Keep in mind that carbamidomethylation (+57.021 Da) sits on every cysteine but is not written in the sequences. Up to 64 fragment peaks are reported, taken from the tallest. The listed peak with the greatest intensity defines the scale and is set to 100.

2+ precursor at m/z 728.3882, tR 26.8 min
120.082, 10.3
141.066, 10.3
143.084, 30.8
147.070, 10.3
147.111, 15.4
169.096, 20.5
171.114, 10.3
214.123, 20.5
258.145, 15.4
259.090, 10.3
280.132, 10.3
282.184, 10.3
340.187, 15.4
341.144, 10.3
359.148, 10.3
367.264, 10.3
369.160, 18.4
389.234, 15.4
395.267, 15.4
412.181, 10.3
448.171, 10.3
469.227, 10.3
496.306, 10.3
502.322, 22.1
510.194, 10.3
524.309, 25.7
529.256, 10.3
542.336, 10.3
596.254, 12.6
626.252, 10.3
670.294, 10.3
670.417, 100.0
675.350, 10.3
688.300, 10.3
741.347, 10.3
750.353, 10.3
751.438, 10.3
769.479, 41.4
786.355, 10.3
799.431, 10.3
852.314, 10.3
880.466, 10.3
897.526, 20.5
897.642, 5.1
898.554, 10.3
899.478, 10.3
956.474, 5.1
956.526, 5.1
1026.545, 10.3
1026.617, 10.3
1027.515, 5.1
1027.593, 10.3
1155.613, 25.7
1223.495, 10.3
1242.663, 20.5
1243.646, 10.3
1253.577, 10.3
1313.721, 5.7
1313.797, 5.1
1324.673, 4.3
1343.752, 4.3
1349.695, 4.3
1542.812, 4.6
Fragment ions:
y6 670.417
y7 769.479
b2 143.084
PALLE internal 524.309
y10 1155.613
y4 502.322
PA internal 169.096
b3 214.123
y8 897.526
y11 1242.663
y1 147.111
y2-H2O 258.145
y3 389.234
PALL internal 395.267
EE internal 259.090
b5-H2O 412.181
b8 786.355
y12 1313.721
Sequence: AAASEEQVPALLEK
Confidence in the match: 99%
Molecular formula: C63H106N16O23; Calculated monoisotopic mass: 1454.7617 Da; Explained intensity: 50%; Backbone bonds with an ion: 9 of 13; From protein: Ribosome maturation protein SBDS (LOC101507882, A0A1S2Z0Q8); Organism: Cicer arietinum; Stretches of unproven order: P9-A10, L12-E13

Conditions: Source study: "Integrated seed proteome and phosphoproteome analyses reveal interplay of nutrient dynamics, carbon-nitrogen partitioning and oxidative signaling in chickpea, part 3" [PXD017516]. The sample was prepared from Cicer arietinum. enzyme=trypsin. The data come from TripleTOF 6600.